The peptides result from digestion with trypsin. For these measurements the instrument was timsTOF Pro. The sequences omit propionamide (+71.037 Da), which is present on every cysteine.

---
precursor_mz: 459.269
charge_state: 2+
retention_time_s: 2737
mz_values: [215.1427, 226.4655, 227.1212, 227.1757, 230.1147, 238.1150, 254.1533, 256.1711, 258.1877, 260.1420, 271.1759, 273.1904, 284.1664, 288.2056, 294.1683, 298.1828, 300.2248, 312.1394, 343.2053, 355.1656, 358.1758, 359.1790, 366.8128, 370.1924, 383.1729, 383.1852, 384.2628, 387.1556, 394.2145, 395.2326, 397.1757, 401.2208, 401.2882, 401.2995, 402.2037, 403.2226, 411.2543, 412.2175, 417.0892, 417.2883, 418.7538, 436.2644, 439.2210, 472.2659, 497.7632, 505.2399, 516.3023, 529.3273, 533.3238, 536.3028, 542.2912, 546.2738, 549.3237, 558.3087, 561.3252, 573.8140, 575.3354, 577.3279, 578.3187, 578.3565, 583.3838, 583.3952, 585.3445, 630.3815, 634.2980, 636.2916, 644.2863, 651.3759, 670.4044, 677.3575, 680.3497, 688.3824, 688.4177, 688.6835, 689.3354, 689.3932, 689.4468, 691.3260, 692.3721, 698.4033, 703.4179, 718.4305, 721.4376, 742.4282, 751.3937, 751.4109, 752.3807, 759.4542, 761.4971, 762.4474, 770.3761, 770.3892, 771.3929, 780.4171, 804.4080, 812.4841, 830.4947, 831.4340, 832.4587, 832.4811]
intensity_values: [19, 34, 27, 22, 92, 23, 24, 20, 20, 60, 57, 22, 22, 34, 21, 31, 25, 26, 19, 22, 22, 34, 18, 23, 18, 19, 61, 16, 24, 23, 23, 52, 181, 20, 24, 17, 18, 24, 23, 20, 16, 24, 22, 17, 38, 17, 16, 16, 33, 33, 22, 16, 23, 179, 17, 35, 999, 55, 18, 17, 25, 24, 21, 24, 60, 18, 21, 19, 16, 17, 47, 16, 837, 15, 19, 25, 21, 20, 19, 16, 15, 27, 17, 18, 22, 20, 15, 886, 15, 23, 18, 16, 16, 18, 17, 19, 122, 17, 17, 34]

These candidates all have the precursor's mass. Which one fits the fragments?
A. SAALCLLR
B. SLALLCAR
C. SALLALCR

SAALCLLR, option A. Count the b and y ions that match: 7 for A, 1 for B and 2 for C.

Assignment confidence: 0.99
Peak identities:
mz,ion
288.2056,y2
401.2882,y3
575.3354,y4
688.4177,y5
759.4542,y6
830.4947,y7
230.1147,b3
271.1759,y2-17
384.2628,y3-17
558.3087,y4-17
742.4282,y6-17
227.1757,int LL
359.1790,int ALC
401.2208,int LCL